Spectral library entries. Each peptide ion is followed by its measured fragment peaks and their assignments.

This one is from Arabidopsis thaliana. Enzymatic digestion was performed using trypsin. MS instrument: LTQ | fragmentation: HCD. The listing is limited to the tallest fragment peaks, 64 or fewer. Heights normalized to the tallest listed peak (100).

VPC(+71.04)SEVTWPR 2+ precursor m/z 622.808
[
mz = 120.081; height = 56
mz = 129.102; height = 47
mz = 130.065; height = 14
mz = 130.086; height = 20
mz = 133.060; height = 9
mz = 136.075; height = 46
mz = 141.102; height = 17
mz = 143.117; height = 27
mz = 144.076; height = 11
mz = 147.058; height = 22
mz = 147.112; height = 32
mz = 159.076; height = 12
mz = 159.091; height = 22; ion = immonium W
mz = 167.092; height = 14
mz = 169.133; height = 23; ion = a2
mz = 171.112; height = 9
mz = 175.118; height = 36; ion = y1
mz = 183.112; height = 13
mz = 186.123; height = 9
mz = 190.082; height = 10
mz = 197.127; height = 17; ion = b2
mz = 201.123; height = 12
mz = 204.133; height = 17
mz = 215.138; height = 11
mz = 216.097; height = 11
mz = 216.134; height = 15
mz = 221.127; height = 15
mz = 226.118; height = 9
mz = 228.134; height = 9
mz = 240.133; height = 9
mz = 244.110; height = 33
mz = 244.166; height = 9
mz = 249.122; height = 16
mz = 255.144; height = 11; ion = y2-NH3
mz = 258.144; height = 13
mz = 259.007; height = 15
mz = 272.105; height = 29
mz = 272.171; height = 25; ion = y2
mz = 291.164; height = 12
mz = 326.171; height = 13
mz = 339.165; height = 27
mz = 534.222; height = 10
mz = 559.302; height = 24; ion = y4
mz = 573.273; height = 100; ion = y9 2+
mz = 574.269; height = 10
mz = 578.325; height = 9
mz = 578.830; height = 12
mz = 642.860; height = 15
mz = 643.366; height = 16
mz = 654.377; height = 11
mz = 658.366; height = 24; ion = y5
mz = 698.372; height = 13
mz = 706.889; height = 21
mz = 763.429; height = 11
mz = 763.930; height = 11
mz = 787.404; height = 21; ion = y6
mz = 811.409; height = 10
mz = 874.440; height = 80; ion = y7
mz = 887.451; height = 13
mz = 927.447; height = 10
mz = 974.490; height = 9
mz = 984.412; height = 10
mz = 1048.484; height = 87; ion = y8
mz = 1145.544; height = 16; ion = y9
]
Conf.: 0.90

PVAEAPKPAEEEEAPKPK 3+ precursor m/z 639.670
[
mz = 129.102; height = 58; ion = y1-H2O
mz = 130.086; height = 7; ion = y1-NH3
mz = 136.075; height = 10
mz = 143.118; height = 6
mz = 147.113; height = 15; ion = y1
mz = 156.076; height = 8
mz = 167.092; height = 8
mz = 169.096; height = 10; ion = int AP
mz = 169.133; height = 100; ion = a2
mz = 174.088; height = 5
mz = 175.119; height = 40
mz = 185.127; height = 7
mz = 195.088; height = 18
mz = 197.128; height = 41; ion = b2
mz = 201.086; height = 7; ion = int AE
mz = 226.154; height = 98; ion = y2-H2O
mz = 244.165; height = 46; ion = y2
mz = 268.164; height = 11; ion = b3
mz = 272.129; height = 10
mz = 273.137; height = 8
mz = 276.132; height = 5
mz = 297.190; height = 14; ion = int APK
mz = 300.315; height = 9
mz = 321.156; height = 5
mz = 322.158; height = 5
mz = 332.141; height = 6
mz = 351.155; height = 5
mz = 358.148; height = 5
mz = 396.223; height = 8
mz = 397.209; height = 7; ion = b4
mz = 468.241; height = 11; ion = b5
mz = 469.314; height = 14; ion = y4
mz = 527.289; height = 6
mz = 540.346; height = 7; ion = y5
mz = 560.231; height = 14
mz = 577.261; height = 9
mz = 585.277; height = 7
mz = 594.299; height = 6
mz = 609.298; height = 8
mz = 612.386; height = 26
mz = 612.805; height = 14; ion = y11 2+
mz = 621.295; height = 28
mz = 622.283; height = 76
mz = 631.305; height = 13
mz = 631.816; height = 6
mz = 669.393; height = 6; ion = y6
mz = 676.862; height = 6; ion = y12 2+
mz = 725.382; height = 21; ion = y13 2+
mz = 756.298; height = 6
mz = 760.895; height = 12; ion = y14 2+
mz = 798.432; height = 6; ion = y7
mz = 825.426; height = 6; ion = y15 2+
mz = 825.915; height = 7
mz = 860.940; height = 61; ion = y16 2+
mz = 910.463; height = 14; ion = y17 2+
mz = 910.983; height = 15
mz = 927.467; height = 6; ion = y8
mz = 981.443; height = 11
mz = 1052.483; height = 5
mz = 1056.512; height = 6; ion = y9
mz = 1206.584; height = 5; ion = y11-H2O
mz = 1224.607; height = 41; ion = y11
mz = 1226.595; height = 6
mz = 1252.553; height = 7
]
Conf.: 0.99